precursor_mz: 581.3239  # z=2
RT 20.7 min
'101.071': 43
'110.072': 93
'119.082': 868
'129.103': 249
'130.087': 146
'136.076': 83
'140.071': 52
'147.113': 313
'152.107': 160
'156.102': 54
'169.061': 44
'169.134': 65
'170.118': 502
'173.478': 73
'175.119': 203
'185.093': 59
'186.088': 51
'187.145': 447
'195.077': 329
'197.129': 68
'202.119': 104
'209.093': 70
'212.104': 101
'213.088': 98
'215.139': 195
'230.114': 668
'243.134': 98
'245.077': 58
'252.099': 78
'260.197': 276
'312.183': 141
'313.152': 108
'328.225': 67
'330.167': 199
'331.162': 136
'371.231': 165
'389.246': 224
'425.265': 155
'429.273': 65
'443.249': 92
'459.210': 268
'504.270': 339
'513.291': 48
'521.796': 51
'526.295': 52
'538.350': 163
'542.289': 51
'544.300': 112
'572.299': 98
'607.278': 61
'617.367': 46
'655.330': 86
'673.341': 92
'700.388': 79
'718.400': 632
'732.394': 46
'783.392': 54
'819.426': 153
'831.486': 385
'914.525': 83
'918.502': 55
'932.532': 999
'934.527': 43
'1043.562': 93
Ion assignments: y1 (147.113); y2 (260.197); y4 (504.270); y5 (718.400); y6 (831.486); y7 (932.532); b2 (230.114); b3 (331.162); y1-H2O (129.103); y1-NH3 (130.087); y3-H2O (371.231); y5-H2O (700.388); y7-H2O (914.525); y8-NH3 (1043.562); y8-H2O(2+) (521.796); b2-H2O (212.104); b2-NH3 (213.088); b3-H2O (313.152); a2 (202.119); int. TL-CO (187.145); int. TL-H2O (197.129); int. TL (215.139); int. EL (243.134); int. DE (245.077); int. LK(hib) (328.225); int. K(hib)D (330.167); int. TLK(hib) (429.273); int. LK(hib)D (443.249); int. K(hib)DE (459.210); int. TLK(hib)D (544.300); immonium Q (101.071)
Peptide: TQTLK(hib)DELK (prob. 90%)
Modifications: hydroxyisobutyrylation on K5 | Elemental formula: C50H88N12O19 | Matched intensity: 61% | Cleavages seen: 6 of 8 | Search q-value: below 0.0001 | Protein: Prostaglandin-H2 D-isomerase (Ptgds, O09114) | Precursor neutral mass: 1160.633 Da | Order taken from the database: T1-Q2, D6-E7

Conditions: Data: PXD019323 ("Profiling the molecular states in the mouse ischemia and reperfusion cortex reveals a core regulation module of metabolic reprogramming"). The sample was obtained from Mus musculus. Peptides were produced with trypsin as the protease. How were the spectra acquired? On Q Exactive Plus, using HCD.